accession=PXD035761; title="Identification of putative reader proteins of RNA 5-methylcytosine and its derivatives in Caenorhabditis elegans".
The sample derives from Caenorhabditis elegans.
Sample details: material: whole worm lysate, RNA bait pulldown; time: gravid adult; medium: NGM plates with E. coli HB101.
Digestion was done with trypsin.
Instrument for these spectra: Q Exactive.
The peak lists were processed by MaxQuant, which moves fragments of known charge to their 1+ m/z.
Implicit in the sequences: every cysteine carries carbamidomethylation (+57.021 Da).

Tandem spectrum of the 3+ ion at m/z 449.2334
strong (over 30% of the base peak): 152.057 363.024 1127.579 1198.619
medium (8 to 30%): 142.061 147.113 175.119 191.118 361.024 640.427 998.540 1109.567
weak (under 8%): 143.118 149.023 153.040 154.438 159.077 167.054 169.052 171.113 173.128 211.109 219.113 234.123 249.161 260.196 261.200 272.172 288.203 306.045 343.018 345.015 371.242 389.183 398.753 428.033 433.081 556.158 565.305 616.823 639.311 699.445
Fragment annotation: 1198.619 y(10) | 1127.579 y(9) | 640.427 y(5) | 998.540 y(8) | 1109.567 y(9)-H2O | 191.118 a(2) | 175.119 y(1) | 219.113 b(2) | 371.242 y(3) | 272.172 y(2)
Candidate: FAEENDLRVPR
Confidence in the match: near certain
Error: -0.2 ppm | Matched intensity: 42% | Cleavages seen: 7 of 10 | Protein match: RRM domain-containing protein (hrpf-1, Q9BIB7) | Position in protein: 206-216 | Species: Caenorhabditis elegans